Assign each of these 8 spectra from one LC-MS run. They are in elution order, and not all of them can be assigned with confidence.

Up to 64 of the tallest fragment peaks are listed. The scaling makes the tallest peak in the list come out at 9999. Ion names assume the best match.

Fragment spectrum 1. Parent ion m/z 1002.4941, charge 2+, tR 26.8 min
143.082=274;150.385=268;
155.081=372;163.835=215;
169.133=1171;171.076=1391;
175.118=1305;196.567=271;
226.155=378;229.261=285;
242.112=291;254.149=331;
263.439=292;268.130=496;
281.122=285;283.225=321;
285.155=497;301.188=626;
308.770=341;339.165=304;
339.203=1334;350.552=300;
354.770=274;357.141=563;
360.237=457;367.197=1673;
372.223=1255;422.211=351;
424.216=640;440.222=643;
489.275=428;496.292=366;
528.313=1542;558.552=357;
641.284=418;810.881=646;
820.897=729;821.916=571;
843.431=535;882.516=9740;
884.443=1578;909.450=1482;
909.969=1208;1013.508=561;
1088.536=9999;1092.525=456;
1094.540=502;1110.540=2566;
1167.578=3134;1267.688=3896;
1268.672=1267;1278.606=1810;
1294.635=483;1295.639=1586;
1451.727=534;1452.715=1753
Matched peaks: y1 175.118; GPV internal 254.149; P(ox)GP internal 268.130; GVQ internal 285.155; P(ox)GPA internal 339.165; b4 357.141; y3 360.237; P(ox)GPV internal 367.197; P(ox)GPVG internal 424.216; y4 489.275; y8 843.431; y19^2+ 909.450; y10 1013.508; y11-H2O 1092.525; y11 1110.540; y12 1167.578; y13-NH3 1278.606; y13 1295.639; y15 1451.727
Hits:
1. GEP(ox)GPVGVQGPP(ox)GPAGEEGKR, probability 75%

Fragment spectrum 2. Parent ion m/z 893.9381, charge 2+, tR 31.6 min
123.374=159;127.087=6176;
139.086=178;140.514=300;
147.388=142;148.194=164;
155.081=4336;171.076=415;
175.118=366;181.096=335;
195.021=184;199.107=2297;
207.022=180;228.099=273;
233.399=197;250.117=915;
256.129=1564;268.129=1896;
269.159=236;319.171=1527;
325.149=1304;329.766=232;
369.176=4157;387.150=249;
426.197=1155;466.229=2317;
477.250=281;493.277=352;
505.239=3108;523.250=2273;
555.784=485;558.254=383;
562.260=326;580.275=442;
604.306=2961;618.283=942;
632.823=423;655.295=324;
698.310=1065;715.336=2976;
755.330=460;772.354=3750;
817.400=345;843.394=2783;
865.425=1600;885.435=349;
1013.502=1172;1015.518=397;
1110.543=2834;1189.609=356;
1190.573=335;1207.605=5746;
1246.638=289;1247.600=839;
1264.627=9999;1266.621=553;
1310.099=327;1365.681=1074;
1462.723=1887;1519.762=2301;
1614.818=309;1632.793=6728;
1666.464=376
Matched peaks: no ion series assigned
Hits: no reliable match

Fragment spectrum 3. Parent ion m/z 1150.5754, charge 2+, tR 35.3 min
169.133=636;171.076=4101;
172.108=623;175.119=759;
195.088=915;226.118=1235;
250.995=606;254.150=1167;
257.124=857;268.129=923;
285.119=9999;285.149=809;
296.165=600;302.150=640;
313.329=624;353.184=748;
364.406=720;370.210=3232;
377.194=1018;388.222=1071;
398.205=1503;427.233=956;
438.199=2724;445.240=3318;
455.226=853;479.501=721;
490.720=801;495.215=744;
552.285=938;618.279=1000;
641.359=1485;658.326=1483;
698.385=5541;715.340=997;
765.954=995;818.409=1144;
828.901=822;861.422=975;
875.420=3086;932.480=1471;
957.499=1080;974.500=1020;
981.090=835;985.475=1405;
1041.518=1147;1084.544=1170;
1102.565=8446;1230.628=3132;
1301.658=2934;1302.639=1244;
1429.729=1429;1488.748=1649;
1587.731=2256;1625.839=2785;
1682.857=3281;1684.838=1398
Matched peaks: GPV internal 254.150; GAAG internal 257.124; P(ox)GP internal 268.129; P(ox)GN internal 285.119; y4-H2O 370.210; y4 388.222; P(ox)GNI internal 398.205; y5 445.240; P(ox)GNIG internal 455.226; b6 618.279; y7 641.359; y8 698.385; y9-NH3 818.409; y10 932.480; y12 1102.565; y14 1230.628; y15 1301.658; y17 1429.729; y19 1625.839; y20 1682.857
Hits:
1. GYP(ox)GNIGPVGAAGAP(ox)GPHGPVGP(ox)AGK, probability 35%

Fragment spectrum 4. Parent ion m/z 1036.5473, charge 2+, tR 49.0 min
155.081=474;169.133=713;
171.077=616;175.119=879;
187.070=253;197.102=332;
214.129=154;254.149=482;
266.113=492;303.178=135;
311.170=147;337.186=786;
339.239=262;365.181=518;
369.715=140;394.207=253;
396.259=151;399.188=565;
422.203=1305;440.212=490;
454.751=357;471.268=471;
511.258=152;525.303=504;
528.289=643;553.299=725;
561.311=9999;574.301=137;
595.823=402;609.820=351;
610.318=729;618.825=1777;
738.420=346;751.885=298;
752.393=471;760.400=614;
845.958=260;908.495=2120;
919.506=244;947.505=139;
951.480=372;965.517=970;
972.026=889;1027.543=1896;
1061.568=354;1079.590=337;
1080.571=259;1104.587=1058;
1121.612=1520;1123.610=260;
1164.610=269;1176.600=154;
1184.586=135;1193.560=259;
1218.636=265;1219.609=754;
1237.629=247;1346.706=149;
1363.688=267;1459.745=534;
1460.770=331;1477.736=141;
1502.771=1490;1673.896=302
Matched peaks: GP internal 155.081; P(ox)G internal 171.077; y1 175.119; b2 187.070; GR internal 214.129; GPV internal 254.149; b3-H2O 266.113; y3 303.178; GPVG internal 311.170; b4-H2O 365.181; P(ox)GID internal 399.188; b5-H2O 422.203; b5 440.212; y5 471.268; y6-NH3 511.258; a6 525.303; y6 528.289; b6 553.299; y12^2+ 561.311; y13-H2O^2+ 609.820; y13-NH3^2+ 610.318; y13^2+ 618.825; y8 738.420; y16-NH3^2+ 751.885; y16-NH3^2+ isotope 752.393; y16^2+ 760.400; y10 908.495; b10 951.480; y21^2+ 972.026; parent-H2O^2+ 1027.543; y12-NH3 1104.587; y12 1121.612; b12 1164.610; y13-H2O 1218.636; y13-NH3 1219.609; y16-NH3 1502.771
Hits:
1. EGPVGLP(ox)GIDGRP(ox)GPIGPAGAR, probability 75%

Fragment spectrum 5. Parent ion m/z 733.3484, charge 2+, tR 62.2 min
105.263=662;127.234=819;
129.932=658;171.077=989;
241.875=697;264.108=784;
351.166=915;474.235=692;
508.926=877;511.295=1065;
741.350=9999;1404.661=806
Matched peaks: no ion series assigned
Hits: unknown

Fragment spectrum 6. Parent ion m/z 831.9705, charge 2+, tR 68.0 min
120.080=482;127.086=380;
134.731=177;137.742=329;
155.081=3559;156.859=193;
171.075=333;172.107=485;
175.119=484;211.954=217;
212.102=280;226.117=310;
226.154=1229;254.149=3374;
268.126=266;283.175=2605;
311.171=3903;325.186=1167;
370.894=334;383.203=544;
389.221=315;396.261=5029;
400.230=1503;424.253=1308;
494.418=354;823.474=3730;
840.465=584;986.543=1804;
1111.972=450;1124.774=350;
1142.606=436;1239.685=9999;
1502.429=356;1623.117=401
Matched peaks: a2 127.086; b2 155.081; y1 175.119; PGG internal 212.102; PGA internal 226.117; a3 226.154; b3 254.149; a4 283.175; b4 311.171; GLPG internal 325.186; y4-NH3 383.203; a5 396.261; y4 400.230; b5 424.253; y9 823.474; b9 840.465; y10 986.543; y13 1239.685
Hits:
1. PGVGLPGVYPGGVLPGAR, probability 90%
Elemental formula: C77H123N21O20 | Backbone bonds with an ion: 8 of 17 | Protein: Elastin (ELN, P15502) | Peptide ends: one end was not made by the enzyme

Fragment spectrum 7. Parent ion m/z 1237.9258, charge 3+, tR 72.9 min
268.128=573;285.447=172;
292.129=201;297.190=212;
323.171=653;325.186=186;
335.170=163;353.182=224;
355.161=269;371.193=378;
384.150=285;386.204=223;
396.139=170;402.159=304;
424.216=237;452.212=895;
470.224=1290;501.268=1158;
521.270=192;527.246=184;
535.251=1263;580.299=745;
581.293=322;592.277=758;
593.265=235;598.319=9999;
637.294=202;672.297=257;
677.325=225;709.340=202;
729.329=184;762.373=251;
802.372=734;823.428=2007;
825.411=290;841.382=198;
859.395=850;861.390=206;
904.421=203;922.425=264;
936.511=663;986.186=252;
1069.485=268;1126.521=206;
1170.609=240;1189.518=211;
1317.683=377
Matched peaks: GPP(ox) internal 268.128; PQP internal 323.171; AGPV internal 325.186; PPSA internal 353.182; PQE internal 355.161; b5-H2O 384.150; y3-H2O 386.204; b5 402.159; PPQE internal 452.212; y4 501.268; PVGPP(ox)G internal 521.270; P(ox)GP(ox)PGP internal 535.251; y5-H2O 580.299; y5-NH3 581.293; y5 598.319; b8-H2O 637.294; PQPPQE internal 677.325; y6-NH3 709.340; y7 823.428; b11-H2O 904.421; b11 922.425; y8 936.511; y10 1170.609; y11 1317.683
Hits:
1. TGDAGPVGPP(ox)GP(ox)P(ox)GP(ox)PGPPGPPSAGFDFSFLPQPPQEK, probability 25%

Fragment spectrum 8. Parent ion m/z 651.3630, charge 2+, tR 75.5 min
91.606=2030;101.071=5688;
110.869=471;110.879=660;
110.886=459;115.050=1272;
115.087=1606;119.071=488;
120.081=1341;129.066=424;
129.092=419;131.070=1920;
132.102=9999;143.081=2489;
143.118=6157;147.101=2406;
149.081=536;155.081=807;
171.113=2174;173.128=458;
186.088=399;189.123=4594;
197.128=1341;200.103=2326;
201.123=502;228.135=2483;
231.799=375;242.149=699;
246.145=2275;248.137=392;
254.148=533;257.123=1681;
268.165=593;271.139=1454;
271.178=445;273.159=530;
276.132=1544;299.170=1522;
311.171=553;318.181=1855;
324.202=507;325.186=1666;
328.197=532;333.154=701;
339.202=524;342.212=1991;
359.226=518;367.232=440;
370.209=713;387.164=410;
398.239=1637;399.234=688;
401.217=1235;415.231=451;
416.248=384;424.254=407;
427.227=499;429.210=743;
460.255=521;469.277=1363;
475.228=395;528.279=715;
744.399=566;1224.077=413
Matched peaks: imm Q 101.071; a2 115.087; imm F 120.081; y1 132.102; b2 143.081; y2-H2O 171.113; y2 189.123; GAA internal 200.103; y3-H2O 228.135; AGL internal 242.149; y3 246.145; GAAG internal 257.123; b3 271.139; VGAA internal 299.170; FGL internal 318.181; QFG internal 333.154; y4 359.226; y5 416.248; b5 475.228; b8 744.399
Hits:
1. AAQFGLVGAAGLGGL, probability 99%
Elemental formula: C59H96N16O17 | Backbone bonds with an ion: 9 of 14 | Protein: Elastin (ELN, P15502) | Peptide ends: one end was not made by the enzyme

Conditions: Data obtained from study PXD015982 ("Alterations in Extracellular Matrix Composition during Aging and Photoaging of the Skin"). The sample was prepared from Homo sapiens. Sample details: material: skin, inner arm (sun-protected); extract: insoluble ECM fraction (CNBr digest). Proteins were subjected to digestion with trypsin. Instrument: LTQ Orbitrap Velos; fragmentation: HCD.